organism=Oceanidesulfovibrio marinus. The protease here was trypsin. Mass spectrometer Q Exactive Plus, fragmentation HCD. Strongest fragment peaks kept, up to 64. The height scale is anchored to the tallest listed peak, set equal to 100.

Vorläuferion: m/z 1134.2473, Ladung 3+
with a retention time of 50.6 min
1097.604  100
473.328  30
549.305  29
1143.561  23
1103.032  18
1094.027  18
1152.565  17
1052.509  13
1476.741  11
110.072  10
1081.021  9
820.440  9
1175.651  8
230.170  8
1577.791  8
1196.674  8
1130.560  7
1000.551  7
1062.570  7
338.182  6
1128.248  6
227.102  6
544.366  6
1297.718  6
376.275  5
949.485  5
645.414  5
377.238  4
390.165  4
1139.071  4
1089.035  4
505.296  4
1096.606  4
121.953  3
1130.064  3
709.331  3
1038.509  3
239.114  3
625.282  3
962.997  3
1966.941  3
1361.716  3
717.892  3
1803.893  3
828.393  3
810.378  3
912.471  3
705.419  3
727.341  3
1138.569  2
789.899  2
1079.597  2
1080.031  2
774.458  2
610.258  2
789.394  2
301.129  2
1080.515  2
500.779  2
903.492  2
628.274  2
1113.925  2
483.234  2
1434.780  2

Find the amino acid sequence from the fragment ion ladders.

A neutral mass of 3399.720 Da follows from the precursor at m/z 1134.2473 with charge 3+.

We read the y series from the C-terminus, starting from water plus a proton (19.018):
y1 376.275: +357.257 = K(+229.16)
y2 473.328: +97.053 = P
y3 544.366: +71.038 = A
y4 645.414: +101.048 = T
y5 774.458: +129.044 = E
y6 903.492: +129.034 = E
y7 1000.551: +97.059 = P
y8 1097.604: +97.053 = P
y9 1196.674: +99.070 = V
y10 1297.718: +101.044 = T
y11 1434.780: +137.062 = H
How far from the last y ion to MH+? 1965.95 = residues left unassigned

b series | from N-terminus | start H+ (1.007):
b1 377.238: +376.231 = F with the terminal +229.16
b2 505.296: +128.058 = Q
b4 705.419: +200.123 = a gap (could be L/I + S, or T + V, in either order)
b5 820.440: +115.021 = D
b6 949.485: +129.045 = E
b7 1062.570: +113.085 = L/I
b8 1175.651: +113.081 = L/I
b? 1361.716: +186.065 = a gap (could be W, or A + D, or E + G, in either order)
b? 1476.741: +115.025 = D
b? 1577.791: +101.050 = T
b? 1803.893: +226.102 = a gap (could be E + P, in either order)
b? 1966.941: +163.048 = Y

The steps fix [TMT6plex]-FQ(200.123 Da)DELL(186.065 Da)DT(226.102 Da)YHTVPPEETAPK[TMT6plex], where a mass stands for residues that they leave open. L stands for leucine or isoleucine, which have the same mass.

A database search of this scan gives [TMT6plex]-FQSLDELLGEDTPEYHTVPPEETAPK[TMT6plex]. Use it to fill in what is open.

The gap of 200.123 is SL, calculated 200.116.
The gap of 186.065 is GE, calculated 186.064.
The gap of 226.102 is PE, calculated 226.095.
The whole peptide comes to 3399.713 Da, against 3399.720 measured.

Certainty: 0.99
Annotation: [(110.072, "imm. H"), (227.102, "internal-PE"), (230.170, "tag ion"), (239.114, "internal-HT"), (301.129, "internal-YH"), (338.182, "internal-HTV"), (376.275, "y1"), (377.238, "b1"), (390.165, "internal-PEY"), (473.328, "y2"), (500.779, "y7++"), (505.296, "b2"), (544.366, "y3"), (549.305, "y8++"), (625.282, "internal-PPEETA"), (628.274, "internal-PEYHT"), (645.414, "y4"), (705.419, "b4"), (717.892, "y11++"), (727.341, "internal-PEYHTV"), (774.458, "y5"), (820.440, "b5"), (903.492, "y6"), (912.471, "y14++"), (949.485, "b6"), (962.997, "y15++"), (1000.551, "y7"), (1052.509, "b16++"), (1062.570, "b7"), (1079.597, "y8-H2O"), (1094.027, "b17-H2O++"), (1097.604, "y8"), (1103.032, "b17++"), (1128.248, "precursor-H2O+++"), (1143.561, "b18-H2O++"), (1152.565, "b18++"), (1175.651, "b8"), (1196.674, "y9"), (1297.718, "y10"), (1361.716, "b10"), (1434.780, "y11"), (1476.741, "b11"), (1577.791, "b12"), (1803.893, "b14"), (1966.941, "b15")]